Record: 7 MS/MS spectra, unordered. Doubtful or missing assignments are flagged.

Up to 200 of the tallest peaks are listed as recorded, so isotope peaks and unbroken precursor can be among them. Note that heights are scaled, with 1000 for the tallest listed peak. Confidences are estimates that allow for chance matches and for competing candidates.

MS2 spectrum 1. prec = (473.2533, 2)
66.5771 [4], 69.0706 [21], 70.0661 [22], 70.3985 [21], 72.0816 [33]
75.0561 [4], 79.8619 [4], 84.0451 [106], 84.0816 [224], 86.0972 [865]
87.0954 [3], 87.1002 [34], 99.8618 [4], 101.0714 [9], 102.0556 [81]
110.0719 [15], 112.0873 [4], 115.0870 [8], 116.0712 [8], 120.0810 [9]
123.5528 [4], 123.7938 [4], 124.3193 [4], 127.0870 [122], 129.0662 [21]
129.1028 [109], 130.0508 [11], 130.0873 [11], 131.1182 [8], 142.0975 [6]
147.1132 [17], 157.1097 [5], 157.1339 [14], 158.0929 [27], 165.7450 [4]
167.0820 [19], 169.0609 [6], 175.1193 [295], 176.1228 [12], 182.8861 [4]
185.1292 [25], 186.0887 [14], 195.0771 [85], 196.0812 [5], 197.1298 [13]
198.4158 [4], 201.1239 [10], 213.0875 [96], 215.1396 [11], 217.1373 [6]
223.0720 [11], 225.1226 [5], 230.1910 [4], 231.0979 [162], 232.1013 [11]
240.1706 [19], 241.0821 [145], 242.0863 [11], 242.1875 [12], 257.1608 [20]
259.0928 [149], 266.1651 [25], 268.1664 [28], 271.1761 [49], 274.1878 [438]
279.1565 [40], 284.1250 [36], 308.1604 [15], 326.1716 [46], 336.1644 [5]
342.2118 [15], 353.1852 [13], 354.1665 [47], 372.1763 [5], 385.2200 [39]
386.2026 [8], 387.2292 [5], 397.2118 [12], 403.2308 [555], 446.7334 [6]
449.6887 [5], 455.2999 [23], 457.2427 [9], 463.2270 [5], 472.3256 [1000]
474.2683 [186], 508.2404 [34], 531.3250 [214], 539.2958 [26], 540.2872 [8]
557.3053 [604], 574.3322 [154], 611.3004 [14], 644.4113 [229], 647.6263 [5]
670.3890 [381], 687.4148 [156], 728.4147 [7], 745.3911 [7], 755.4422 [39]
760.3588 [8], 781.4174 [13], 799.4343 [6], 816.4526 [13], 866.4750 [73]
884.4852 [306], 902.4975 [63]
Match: EEIK[Carbamyl]EVR, 90%
PTMs: carbamylation on K4
Peak labels:
175.1193: y1
274.1878: y2
403.2308: y3
574.3322: y4
687.4148: y5
816.4526: y6
259.0928: b2
372.1763: b3
386.2026: b6^2+
157.1097: y1-18
158.0929: y1-17
257.1608: y2-17
385.2200: y3-18
557.3053: y4-17
279.1565: y4-17^2+
670.3890: y5-17
799.4343: y6-17
241.0821: b2-18
354.1665: b3-18
102.0556: a1
231.0979: a2
72.0816: imm(V)
84.0451: imm(E-18)
86.0972: imm(L/I)
112.0873: imm(R-17)
87.1002: imm(L/I) iso1
176.1228: y1 iso1
232.1013: a2 iso1
242.0863: b2-18 iso1

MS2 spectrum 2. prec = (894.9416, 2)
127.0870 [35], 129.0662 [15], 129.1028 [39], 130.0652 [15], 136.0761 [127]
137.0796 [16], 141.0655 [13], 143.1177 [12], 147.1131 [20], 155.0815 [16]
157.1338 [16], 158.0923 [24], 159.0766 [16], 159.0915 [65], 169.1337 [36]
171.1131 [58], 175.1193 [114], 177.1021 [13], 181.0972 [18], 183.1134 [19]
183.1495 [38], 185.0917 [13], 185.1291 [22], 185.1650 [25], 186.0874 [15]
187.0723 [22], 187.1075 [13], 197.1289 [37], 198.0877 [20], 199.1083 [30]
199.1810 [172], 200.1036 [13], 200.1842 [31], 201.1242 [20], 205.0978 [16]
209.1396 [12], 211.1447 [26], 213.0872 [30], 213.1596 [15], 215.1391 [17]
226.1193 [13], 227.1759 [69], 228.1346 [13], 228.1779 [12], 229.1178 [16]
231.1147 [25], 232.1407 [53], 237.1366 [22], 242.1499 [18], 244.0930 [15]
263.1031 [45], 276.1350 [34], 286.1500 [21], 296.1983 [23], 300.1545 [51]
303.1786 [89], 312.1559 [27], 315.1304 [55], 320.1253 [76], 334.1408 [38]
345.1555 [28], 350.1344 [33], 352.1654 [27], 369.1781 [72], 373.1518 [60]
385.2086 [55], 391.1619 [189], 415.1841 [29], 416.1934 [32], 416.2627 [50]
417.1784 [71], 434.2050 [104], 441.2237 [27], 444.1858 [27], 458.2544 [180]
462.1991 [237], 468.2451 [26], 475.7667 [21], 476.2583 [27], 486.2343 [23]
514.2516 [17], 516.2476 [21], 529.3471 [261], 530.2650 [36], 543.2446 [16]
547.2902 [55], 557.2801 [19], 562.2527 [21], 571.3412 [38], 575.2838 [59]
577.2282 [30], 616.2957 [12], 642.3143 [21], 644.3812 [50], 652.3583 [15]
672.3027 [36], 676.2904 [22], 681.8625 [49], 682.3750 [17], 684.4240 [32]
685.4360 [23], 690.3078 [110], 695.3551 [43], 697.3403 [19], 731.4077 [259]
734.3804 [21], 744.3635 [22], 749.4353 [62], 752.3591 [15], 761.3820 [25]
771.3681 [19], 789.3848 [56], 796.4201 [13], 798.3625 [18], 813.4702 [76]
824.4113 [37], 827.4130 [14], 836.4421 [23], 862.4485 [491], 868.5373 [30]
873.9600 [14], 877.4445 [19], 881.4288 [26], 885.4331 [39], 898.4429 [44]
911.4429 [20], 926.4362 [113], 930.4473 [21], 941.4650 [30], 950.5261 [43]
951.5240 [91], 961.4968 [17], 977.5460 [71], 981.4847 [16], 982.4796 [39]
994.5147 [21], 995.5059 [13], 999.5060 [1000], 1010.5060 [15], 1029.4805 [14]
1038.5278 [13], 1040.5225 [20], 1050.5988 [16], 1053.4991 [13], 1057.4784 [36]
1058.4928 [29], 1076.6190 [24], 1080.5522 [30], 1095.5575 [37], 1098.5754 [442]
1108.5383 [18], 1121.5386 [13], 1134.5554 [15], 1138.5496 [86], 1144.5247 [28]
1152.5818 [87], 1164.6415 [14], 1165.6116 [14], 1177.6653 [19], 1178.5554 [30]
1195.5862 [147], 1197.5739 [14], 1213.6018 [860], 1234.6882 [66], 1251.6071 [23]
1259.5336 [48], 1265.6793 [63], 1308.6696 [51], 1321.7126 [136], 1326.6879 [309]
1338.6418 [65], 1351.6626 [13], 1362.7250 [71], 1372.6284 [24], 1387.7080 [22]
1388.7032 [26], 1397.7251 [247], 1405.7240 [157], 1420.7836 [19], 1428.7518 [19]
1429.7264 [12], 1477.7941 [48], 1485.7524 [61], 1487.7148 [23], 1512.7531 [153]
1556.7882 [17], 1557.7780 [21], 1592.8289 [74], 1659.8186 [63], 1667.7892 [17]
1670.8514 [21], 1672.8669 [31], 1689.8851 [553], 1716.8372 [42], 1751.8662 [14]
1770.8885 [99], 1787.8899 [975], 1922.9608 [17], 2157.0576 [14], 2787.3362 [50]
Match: AGFDAIDVHMSDLLAGR selected as M+1, 99%
PTMs: none
Peak labels:
175.1193: y1
232.1407: y2
303.1786: y3
416.2627: y4
529.3471: y5
731.4077: y7
862.4485: y8
999.5060: y9
1098.5754: y10
1213.6018: y11
1326.6879: y12
1397.7251: y13
1512.7531: y14
1659.8186: y15
1716.8372: y16
129.0662: b2
276.1350: b3
391.1619: b4
462.1991: b5
575.2838: b6
690.3078: b7
789.3848: b8
926.4362: b9
1057.4784: b10
1259.5336: b12
1372.6284: b13
158.0923: y1-17
286.1500: y3-17
982.4796: y9-17
1195.5862: y11-18
1308.6696: y12-18
373.1518: b4-18
444.1858: b5-18
672.3027: b7-18
771.3681: b8-18
434.2050: a5
547.2902: a6
761.3820: a8
898.4429: a9
1029.4805: a10
885.4331: precursor-18^2+
1787.8899: precursor
157.1338: AI-28 internal
159.0766: DA-28 internal
177.1021: GF-28 internal
185.1291: AI internal
187.0723: DA internal
199.1810: LL-28 internal
201.1242: ID-28 internal
205.0978: GF internal
209.1396: VH-28 internal
227.1759: LL internal
229.1178: ID internal
237.1366: VH internal
242.1499: LAG internal
263.1031: FD internal
300.1545: DAI internal
320.1253: GFD internal
334.1408: FDA internal
352.1654: DVH internal
415.1841: DAID internal
200.1842: LL-28 internal iso1
228.1779: LL internal iso1
1058.4928: b10 iso1

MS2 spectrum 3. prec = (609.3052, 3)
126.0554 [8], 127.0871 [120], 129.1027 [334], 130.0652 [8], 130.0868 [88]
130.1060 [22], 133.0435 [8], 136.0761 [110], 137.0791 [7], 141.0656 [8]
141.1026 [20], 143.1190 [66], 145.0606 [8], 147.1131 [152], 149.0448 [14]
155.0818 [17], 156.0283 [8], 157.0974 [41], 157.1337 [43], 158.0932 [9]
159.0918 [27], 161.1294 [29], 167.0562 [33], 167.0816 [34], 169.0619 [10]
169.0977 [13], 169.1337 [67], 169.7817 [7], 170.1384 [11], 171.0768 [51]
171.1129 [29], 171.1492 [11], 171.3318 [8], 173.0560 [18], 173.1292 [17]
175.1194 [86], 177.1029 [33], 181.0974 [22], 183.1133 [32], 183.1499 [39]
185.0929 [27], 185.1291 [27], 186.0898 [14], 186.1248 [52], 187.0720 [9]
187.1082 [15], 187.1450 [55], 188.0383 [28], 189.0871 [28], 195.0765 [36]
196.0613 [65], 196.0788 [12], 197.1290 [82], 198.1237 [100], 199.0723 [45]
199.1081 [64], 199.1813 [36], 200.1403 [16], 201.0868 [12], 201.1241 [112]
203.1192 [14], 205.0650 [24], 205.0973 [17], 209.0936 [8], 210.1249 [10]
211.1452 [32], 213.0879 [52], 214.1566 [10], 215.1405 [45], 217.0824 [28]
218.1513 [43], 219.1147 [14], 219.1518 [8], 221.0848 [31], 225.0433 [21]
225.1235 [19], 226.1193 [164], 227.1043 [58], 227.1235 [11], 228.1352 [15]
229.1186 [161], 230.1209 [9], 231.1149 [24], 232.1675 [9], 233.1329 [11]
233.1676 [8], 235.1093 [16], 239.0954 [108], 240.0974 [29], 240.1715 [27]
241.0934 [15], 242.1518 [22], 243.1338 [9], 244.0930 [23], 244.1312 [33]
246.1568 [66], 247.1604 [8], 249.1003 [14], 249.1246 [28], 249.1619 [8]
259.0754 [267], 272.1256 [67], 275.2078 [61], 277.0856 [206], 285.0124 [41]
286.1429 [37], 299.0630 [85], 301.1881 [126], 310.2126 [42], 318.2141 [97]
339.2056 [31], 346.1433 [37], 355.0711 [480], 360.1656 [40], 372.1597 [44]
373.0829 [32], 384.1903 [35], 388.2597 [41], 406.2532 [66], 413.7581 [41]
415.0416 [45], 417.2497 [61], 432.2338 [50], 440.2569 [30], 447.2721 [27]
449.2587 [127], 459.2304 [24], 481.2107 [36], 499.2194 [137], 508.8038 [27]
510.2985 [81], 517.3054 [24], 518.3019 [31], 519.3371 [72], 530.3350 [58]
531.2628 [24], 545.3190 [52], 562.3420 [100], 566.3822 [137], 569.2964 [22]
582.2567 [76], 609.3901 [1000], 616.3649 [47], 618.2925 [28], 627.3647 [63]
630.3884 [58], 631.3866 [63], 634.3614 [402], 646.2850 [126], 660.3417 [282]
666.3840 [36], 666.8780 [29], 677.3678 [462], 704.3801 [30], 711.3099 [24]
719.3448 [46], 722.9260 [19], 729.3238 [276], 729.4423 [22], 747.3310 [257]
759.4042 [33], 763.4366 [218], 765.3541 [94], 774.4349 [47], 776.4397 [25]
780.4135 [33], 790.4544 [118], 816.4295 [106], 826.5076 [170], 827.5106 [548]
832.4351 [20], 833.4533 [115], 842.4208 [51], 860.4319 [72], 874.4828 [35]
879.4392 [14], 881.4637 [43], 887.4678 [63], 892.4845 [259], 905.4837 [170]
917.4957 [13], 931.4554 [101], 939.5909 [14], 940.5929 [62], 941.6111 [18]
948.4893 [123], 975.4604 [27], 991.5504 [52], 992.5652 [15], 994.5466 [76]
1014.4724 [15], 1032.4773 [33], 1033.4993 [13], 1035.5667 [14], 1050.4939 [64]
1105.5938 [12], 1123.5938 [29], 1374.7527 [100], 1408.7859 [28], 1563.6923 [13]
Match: ESGKDFTLDGVDLMK[Carbamyl]K, 90%
PTMs: carbamylation on K15
Peak labels:
147.1131: y1
318.2141: y2
449.2587: y3
562.3420: y4
677.3678: y5
776.4397: y6
833.4533: y7
948.4893: y8
217.0824: b2
765.3541: b7
1050.4939: b10
129.1027: y1-18
130.0868: y1-17
301.1881: y2-17
432.2338: y3-17
545.3190: y4-17
660.3417: y5-17
759.4042: y6-17
816.4295: y7-17
931.4554: y8-17
199.0723: b2-18
384.1903: b4-18
499.2194: b5-18
646.2850: b6-18
747.3310: b7-18
860.4319: b8-18
975.4604: b9-18
1032.4773: b10-18
189.0871: a2
272.1256: DGV internal
286.1429: LDG internal
360.1656: DLM internal
459.2304: VDLM internal
531.2628: DLMK[Carbamyl] internal
130.1060: y1-18 iso1

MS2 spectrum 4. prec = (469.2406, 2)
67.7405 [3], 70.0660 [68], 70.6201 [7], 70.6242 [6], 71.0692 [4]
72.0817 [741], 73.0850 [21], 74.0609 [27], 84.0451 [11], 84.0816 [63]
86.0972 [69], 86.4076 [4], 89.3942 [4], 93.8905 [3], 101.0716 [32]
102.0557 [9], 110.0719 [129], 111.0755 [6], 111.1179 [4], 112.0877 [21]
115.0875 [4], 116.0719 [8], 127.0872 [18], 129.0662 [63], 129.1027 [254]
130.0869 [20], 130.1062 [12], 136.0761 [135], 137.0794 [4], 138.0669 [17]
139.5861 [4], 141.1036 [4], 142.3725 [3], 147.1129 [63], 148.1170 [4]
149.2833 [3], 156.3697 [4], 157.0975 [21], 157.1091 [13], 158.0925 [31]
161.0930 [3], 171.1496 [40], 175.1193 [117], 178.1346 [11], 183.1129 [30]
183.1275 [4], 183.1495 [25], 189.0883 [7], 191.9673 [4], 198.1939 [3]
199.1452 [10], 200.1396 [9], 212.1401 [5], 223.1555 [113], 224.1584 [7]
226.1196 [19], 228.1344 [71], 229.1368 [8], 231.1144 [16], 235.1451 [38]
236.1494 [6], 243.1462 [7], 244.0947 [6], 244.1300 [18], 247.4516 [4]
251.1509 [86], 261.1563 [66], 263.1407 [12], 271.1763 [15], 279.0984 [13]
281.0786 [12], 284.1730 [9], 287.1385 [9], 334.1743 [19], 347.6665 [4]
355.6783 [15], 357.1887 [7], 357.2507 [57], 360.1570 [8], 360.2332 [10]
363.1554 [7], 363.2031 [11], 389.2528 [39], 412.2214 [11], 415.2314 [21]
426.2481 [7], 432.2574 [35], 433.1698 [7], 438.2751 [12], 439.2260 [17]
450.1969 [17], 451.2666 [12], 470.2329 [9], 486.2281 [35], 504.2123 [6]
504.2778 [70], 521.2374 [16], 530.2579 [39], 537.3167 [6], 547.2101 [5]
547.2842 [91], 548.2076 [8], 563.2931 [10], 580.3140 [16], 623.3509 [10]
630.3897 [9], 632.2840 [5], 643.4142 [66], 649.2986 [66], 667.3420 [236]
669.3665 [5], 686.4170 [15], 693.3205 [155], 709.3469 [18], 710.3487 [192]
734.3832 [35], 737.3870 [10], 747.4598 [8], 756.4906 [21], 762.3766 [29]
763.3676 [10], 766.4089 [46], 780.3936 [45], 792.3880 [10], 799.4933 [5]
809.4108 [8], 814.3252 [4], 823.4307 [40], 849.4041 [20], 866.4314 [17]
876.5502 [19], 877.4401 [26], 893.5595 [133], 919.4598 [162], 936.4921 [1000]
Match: AGVYDK[Carbamyl]NK, 90%
PTMs: carbamylation on K6 | Protein's organism: Enterobacter cloacae
Peak labels:
147.1129: y1
261.1563: y2
432.2574: y3
547.2842: y4
710.3487: y5
355.6783: y5^2+
809.4108: y6
866.4314: y7
129.0662: b2
228.1344: b3
129.1027: y1-18
130.0869: y1-17
243.1462: y2-18
244.1300: y2-17
415.2314: y3-17
530.2579: y4-17
693.3205: y5-17
792.3880: y6-17
849.4041: y7-17
101.0716: a2
200.1396: a3
450.1969: YDK[Carbamyl] internal
72.0817: imm(V)
84.0816: imm(K-17)
136.0761: imm(Y)
73.0850: imm(V) iso1
130.1062: y1-18 iso1
137.0794: imm(Y) iso1
148.1170: y1 iso1
229.1368: b3 iso1

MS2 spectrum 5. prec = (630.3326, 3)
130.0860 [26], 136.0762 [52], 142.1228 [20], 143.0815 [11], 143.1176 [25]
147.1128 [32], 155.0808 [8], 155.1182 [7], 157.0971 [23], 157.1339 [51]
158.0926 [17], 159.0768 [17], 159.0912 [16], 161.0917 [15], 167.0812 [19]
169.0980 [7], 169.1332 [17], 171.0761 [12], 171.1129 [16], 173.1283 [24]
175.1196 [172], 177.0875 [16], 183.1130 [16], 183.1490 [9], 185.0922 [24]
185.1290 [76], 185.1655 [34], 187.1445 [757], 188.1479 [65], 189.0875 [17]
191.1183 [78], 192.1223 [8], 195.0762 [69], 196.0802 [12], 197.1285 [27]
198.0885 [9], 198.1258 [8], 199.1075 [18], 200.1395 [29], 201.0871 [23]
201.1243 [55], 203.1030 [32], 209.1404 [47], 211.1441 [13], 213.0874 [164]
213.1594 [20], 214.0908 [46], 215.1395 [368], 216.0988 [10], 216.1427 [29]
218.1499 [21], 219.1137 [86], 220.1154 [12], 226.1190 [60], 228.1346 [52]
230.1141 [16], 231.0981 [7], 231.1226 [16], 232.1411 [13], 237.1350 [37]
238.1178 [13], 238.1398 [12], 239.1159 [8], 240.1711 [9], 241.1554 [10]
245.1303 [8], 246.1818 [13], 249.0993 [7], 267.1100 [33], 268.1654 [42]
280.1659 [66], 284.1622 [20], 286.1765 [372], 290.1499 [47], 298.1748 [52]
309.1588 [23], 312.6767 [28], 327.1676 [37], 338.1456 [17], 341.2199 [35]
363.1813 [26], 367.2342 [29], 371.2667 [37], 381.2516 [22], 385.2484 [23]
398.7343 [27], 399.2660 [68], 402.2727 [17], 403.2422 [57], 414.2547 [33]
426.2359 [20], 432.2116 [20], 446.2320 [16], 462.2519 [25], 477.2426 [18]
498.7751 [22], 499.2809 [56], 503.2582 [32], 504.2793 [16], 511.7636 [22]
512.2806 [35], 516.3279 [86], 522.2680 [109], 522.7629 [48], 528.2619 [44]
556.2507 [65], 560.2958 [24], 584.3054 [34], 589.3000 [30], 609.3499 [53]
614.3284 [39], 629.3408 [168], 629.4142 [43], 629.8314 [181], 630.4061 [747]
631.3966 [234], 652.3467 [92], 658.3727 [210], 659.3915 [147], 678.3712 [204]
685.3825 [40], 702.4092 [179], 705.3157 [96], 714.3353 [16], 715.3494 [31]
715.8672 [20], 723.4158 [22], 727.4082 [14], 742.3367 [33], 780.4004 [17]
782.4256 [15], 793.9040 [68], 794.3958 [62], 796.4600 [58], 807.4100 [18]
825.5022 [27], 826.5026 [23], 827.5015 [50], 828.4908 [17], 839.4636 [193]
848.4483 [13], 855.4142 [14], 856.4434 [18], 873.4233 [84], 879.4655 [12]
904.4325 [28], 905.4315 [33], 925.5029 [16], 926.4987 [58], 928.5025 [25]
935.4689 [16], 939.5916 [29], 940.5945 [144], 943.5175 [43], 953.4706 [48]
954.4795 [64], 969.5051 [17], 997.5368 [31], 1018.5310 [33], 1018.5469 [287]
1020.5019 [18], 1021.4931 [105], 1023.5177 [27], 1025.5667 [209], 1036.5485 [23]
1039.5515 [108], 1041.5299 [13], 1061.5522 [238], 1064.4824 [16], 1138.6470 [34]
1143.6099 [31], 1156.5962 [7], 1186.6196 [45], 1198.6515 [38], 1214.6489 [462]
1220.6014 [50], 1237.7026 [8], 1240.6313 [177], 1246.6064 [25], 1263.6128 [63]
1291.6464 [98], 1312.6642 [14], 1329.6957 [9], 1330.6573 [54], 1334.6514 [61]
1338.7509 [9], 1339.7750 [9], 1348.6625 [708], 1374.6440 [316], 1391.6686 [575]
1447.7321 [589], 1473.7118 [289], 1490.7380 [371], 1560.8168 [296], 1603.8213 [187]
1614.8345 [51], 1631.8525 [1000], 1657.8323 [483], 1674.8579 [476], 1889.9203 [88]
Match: TIALVGASDK[Carbamyl]PDRPSYR, 65% / other, 35%
Peak labels:
175.1196: y1
522.2680: y4
678.3712: y5
1061.5522: y8
1263.6128: y10
1334.6514: y11
1391.6686: y12
1490.7380: y13
1603.8213: y14
1674.8579: y15
215.1395: b2
286.1765: b3
158.0926: y1-17
873.4233: y7-17
522.7629: y8-17^2+
1374.6440: y12-17
1473.7118: y13-17
793.9040: y14-17^2+
1657.8323: y15-17
197.1285: b2-18
268.1654: b3-18
381.2516: b4-18
187.1445: a2
157.0971: VG internal
157.1339: IA-28 internal
159.0768: AS internal
167.0812: PS-18 internal
185.0922: PS internal
185.1290: IA internal
185.1655: LV-28 internal
198.0885: GAS-18 internal
213.0874: PD internal
213.1594: LV internal
216.0988: GAS internal
228.1346: VGA internal
341.2199: ALVG internal
136.0762: imm(Y)
188.1479: a2 iso1
214.0908: PD internal iso1
216.1427: b2 iso1
794.3958: y14-17^2+ iso1

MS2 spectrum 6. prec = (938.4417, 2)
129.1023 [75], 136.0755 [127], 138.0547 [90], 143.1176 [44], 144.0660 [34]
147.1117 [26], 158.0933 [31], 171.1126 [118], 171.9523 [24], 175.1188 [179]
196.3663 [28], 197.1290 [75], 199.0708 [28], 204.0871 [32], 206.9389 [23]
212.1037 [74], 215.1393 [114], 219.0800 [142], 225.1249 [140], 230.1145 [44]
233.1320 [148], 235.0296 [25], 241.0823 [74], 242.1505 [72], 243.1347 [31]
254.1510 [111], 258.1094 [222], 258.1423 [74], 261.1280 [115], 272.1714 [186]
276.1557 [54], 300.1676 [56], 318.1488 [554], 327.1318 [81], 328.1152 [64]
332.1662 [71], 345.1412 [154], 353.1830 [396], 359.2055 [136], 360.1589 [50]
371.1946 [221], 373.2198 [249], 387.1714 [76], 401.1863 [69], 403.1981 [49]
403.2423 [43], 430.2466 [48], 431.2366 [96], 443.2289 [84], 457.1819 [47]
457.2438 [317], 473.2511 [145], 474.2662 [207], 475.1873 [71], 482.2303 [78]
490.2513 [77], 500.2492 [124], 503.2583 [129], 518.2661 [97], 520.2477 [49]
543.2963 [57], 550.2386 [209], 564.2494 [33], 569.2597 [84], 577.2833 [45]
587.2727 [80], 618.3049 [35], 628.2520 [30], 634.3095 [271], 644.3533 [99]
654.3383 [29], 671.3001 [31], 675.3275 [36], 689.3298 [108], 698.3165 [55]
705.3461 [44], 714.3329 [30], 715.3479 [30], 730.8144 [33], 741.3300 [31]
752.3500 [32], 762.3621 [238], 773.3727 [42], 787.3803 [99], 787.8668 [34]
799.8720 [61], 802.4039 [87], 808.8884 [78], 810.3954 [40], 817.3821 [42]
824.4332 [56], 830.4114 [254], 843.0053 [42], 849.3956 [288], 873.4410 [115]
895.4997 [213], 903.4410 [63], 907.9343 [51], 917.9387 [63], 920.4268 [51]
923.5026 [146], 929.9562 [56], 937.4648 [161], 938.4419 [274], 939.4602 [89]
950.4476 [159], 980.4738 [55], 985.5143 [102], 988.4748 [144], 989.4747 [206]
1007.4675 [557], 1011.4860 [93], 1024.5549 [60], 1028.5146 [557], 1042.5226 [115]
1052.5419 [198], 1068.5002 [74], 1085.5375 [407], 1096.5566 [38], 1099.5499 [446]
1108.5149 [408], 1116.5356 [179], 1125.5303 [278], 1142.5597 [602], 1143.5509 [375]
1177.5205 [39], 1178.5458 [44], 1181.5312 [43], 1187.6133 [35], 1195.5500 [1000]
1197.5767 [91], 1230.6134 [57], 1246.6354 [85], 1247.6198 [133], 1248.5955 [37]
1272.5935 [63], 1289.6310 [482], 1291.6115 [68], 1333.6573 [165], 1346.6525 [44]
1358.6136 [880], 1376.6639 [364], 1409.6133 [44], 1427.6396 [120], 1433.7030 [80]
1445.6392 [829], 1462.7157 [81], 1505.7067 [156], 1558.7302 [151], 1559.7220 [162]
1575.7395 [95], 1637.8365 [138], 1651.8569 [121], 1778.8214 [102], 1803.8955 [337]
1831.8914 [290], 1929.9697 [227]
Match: ELQESFGGPTGEK[Carbamyl]NSPR, 90%
PTMs: carbamylation on K13 | Protein's organism: Enterobacter cloacae
Peak labels:
175.1188: y1
272.1714: y2
359.2055: y3
473.2511: y4
644.3533: y5
830.4114: y7
1028.5146: y9
1085.5375: y10
1142.5597: y11
1289.6310: y12
1376.6639: y13
1505.7067: y14
817.3821: y15^2+
243.1347: b2
371.1946: b3
587.2727: b5
158.0933: y1-17
1011.4860: y9-17
1068.5002: y10-17
1125.5303: y11-17
1272.5935: y12-17
808.8884: y15-17^2+
225.1249: b2-18
353.1830: b3-18
482.2303: b4-18
569.2597: b5-18
215.1393: a2
938.4419: precursor^2+
212.1037: GGP internal
327.1318: QES-18 internal
345.1412: QES internal
1143.5509: y11 iso1

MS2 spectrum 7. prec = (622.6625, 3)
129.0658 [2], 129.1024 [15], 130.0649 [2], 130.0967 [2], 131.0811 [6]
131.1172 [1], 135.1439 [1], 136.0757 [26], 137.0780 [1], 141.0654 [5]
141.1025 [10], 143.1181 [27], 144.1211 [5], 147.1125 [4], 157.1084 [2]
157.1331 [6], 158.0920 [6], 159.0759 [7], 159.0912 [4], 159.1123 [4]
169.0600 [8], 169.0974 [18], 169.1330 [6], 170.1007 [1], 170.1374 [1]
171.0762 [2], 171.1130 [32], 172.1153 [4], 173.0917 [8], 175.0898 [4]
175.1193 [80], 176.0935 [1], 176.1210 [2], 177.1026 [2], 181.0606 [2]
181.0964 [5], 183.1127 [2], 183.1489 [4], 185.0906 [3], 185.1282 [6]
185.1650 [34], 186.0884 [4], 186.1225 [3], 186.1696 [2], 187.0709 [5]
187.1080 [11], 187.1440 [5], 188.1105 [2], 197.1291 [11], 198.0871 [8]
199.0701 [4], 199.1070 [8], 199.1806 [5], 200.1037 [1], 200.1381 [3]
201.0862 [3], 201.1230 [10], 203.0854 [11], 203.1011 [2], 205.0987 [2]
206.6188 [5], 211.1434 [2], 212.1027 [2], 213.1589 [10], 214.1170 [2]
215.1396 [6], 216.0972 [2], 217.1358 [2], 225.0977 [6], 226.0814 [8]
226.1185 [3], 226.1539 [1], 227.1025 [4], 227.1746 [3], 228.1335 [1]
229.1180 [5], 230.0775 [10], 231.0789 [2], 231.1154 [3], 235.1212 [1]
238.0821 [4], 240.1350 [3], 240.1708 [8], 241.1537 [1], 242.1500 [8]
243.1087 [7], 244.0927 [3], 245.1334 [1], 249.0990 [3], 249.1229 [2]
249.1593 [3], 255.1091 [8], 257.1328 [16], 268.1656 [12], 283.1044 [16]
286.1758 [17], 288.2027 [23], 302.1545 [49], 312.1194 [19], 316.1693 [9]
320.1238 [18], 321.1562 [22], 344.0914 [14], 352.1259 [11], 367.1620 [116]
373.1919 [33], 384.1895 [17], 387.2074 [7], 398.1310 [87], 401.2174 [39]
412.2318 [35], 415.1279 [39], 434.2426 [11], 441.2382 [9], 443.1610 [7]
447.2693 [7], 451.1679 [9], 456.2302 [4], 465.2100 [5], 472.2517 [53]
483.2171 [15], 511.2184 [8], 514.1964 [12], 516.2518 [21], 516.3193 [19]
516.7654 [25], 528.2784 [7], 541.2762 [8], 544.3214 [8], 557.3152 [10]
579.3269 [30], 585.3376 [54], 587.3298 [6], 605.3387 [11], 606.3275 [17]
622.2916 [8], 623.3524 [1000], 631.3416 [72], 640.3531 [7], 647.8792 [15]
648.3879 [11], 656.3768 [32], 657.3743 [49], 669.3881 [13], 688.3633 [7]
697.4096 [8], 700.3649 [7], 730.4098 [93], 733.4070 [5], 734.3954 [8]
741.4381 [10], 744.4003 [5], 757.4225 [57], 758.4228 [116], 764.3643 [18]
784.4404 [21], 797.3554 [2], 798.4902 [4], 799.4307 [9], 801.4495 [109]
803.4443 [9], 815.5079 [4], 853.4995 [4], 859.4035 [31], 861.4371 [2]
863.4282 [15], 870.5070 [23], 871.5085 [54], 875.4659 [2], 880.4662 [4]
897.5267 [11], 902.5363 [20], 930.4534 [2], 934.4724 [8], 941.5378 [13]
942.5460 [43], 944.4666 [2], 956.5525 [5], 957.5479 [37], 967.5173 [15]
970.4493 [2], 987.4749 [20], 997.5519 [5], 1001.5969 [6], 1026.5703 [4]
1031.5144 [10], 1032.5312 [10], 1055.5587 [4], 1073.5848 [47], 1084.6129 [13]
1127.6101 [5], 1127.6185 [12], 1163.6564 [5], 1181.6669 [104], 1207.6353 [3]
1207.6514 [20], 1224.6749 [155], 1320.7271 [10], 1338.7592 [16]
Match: EGGGDILPTELSHITK[Carbamyl]R, 90%
PTMs: carbamylation on K16 | Protein's organism: Enterobacter cloacae
Peak labels:
175.1193: y1
447.2693: y3
697.4096: y5
784.4404: y6
897.5267: y7
1026.5703: y8
1127.6185: y9
1224.6749: y10
669.3881: y11^2+
187.0709: b2
244.0927: b3
157.1084: y1-18
158.0920: y1-17
1207.6514: y10-17
1320.7271: y11-17
803.4443: y14-17^2+
169.0600: b2-18
226.0814: b3-18
283.1044: b4-18
398.1310: b5-18
511.2184: b6-18
159.0759: a2
216.0972: a3
176.1210: y1 iso1

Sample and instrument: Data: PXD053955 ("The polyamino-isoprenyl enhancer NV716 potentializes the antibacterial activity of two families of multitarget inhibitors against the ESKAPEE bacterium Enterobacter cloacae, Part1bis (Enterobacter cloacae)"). Derived from Enterobacter cloacae. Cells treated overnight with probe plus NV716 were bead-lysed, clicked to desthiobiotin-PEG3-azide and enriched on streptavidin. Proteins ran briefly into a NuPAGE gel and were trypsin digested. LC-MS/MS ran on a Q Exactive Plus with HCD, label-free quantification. Peptides were generated by digestion with trypsin. The mass spectrometer was Q Exactive Plus. Note that fragments of known charge are reported as if singly charged.